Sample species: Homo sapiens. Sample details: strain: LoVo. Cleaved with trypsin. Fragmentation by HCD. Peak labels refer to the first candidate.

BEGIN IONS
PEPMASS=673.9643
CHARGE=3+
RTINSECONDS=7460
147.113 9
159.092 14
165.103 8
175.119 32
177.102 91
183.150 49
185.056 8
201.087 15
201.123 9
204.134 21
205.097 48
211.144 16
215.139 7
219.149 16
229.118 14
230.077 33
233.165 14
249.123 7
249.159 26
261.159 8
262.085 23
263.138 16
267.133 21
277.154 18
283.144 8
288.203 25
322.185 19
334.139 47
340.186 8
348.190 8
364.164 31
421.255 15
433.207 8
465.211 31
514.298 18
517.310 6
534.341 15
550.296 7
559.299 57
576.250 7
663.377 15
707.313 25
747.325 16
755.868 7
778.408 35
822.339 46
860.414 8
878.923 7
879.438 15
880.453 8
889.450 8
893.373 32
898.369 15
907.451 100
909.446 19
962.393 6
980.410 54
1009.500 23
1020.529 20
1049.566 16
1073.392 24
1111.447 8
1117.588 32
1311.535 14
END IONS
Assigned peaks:
  147.113 y1
  204.134 y2
  364.164 y3
  465.211 y4
  707.313 y6
  822.339 y7
  893.373 y8
  980.410 y9
  1111.447 y10
  1311.535 y12
  205.097 b2
  334.139 b3
  433.207 b4
  576.250 y5-NH3
  962.393 y9-H2O
  177.102 a2
  348.190 int(YLA)
Hits:
1. GFEVYLAEMSADNQTC(+57.02)GK: 99%
Error: -0.2 ppm
Explained intensity: 35%
Bonds covered: 13 of 17
Source protein: YLP motif-containing protein 1 (YLPM1, P49750)
Taxon: Homo sapiens